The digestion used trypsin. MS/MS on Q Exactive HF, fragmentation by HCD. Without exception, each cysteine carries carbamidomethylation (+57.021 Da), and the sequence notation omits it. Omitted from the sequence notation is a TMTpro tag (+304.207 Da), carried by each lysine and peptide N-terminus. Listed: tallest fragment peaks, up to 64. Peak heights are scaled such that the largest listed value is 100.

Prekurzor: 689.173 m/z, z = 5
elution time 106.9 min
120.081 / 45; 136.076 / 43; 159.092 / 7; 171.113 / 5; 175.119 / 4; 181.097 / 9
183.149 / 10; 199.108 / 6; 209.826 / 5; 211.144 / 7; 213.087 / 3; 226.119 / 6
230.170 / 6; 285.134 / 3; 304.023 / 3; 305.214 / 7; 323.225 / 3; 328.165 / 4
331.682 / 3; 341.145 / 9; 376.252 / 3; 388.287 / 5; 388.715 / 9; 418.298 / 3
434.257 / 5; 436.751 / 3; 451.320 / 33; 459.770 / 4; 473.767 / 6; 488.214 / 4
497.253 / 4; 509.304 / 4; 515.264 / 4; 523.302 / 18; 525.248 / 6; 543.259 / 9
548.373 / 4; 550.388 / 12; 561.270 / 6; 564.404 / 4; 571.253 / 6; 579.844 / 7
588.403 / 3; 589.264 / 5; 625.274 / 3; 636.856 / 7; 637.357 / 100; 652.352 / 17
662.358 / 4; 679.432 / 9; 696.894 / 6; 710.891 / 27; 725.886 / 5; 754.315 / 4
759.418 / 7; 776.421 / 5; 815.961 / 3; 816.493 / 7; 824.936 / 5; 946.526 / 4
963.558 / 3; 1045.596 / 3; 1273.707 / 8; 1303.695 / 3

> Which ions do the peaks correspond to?
451.320 = y1, 550.388 = y2, 679.432 = y3, 816.493 = y4, 963.558 = y5, 1303.695 = y8, 652.352 = y8^2, 725.886 = y9^2, 824.936 = y11^2, 776.421 = b4, 388.715 = b4^2, 946.526 = b6, 473.767 = b6^2, 1045.596 = b7, 523.302 = b7^2, 579.844 = b8^2, 1273.707 = b9, 637.357 = b9^2, 710.891 = b10^2, 759.418 = b11^2, 815.961 = b12^2, 171.113 = int GI, 181.097 = int PT-H2O, 183.149 = int PL-CO, 199.108 = int PT, 211.144 = int PL, 226.119 = int PQ, 285.134 = int FH, 341.145 = int PQD, 488.214 = int FPQD, 625.274 = int PQDFH, 754.315 = int PQDFHE, 120.081 = immonium F, 136.076 = immonium Y, 305.214 = whole tag

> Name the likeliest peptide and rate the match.
RAEDGIVLDFPLYPTFPQDFHEVK (confidence 0.98)

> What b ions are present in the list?
b4, b6, b7, b8, b9, b10, b11 and b12.

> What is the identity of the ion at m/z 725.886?
That's y9^2 at m/z 725.886, in other words the last 9 residues (FPQDFHEVK), charge 2+.

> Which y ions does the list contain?
y1, y2, y3, y4, y5, y8, y9 and y11.